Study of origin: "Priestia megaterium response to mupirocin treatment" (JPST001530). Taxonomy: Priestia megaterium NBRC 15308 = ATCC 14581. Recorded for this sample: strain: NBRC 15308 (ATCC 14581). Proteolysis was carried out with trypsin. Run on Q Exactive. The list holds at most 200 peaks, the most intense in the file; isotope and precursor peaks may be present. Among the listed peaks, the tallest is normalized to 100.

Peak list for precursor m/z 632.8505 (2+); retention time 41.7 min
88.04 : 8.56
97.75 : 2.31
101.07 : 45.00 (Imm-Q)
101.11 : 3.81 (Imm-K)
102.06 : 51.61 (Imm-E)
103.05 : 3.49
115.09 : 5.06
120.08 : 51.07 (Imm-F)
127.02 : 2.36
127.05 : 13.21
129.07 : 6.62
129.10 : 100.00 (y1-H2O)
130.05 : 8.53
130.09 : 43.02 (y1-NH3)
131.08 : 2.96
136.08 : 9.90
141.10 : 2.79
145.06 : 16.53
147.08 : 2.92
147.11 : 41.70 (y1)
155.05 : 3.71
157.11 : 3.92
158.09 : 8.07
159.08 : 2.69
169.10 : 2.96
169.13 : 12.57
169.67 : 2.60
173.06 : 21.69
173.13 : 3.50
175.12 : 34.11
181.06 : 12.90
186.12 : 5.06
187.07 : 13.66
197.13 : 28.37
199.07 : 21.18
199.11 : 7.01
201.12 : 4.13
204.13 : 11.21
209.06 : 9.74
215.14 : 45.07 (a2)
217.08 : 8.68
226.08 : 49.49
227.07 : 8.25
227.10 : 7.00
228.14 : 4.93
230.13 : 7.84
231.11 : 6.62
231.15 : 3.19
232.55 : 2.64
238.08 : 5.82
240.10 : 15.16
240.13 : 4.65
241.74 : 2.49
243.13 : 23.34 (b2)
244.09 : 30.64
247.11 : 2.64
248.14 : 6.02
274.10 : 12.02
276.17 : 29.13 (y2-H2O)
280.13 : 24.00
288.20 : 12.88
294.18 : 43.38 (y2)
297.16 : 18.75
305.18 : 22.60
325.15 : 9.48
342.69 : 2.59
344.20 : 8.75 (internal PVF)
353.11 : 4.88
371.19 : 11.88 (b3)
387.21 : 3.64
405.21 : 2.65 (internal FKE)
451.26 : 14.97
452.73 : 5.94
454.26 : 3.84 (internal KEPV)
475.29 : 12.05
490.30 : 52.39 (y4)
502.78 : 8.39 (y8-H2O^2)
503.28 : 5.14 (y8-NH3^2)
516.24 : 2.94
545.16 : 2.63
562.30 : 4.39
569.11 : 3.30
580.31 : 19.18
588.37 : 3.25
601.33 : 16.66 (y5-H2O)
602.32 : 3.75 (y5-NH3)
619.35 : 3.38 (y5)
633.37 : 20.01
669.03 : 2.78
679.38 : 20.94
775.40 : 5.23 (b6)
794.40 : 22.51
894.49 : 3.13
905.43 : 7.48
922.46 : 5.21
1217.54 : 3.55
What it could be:
  LEQFKEPVFK	99%
Calculated monoisotopic mass: 1263.6863 Da
Precursor mass error: +0.1 ppm
Explained intensity: 45%
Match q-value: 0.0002
From protein: Fumarate hydratase class I (BG04_2678, A0A0B6ASM6)
Residues: 504-513
Protein's organism: Priestia megaterium
Measured neutral mass: 1263.686 Da
Order not shown by the fragments: L1-E2, F4-K5, P7-V8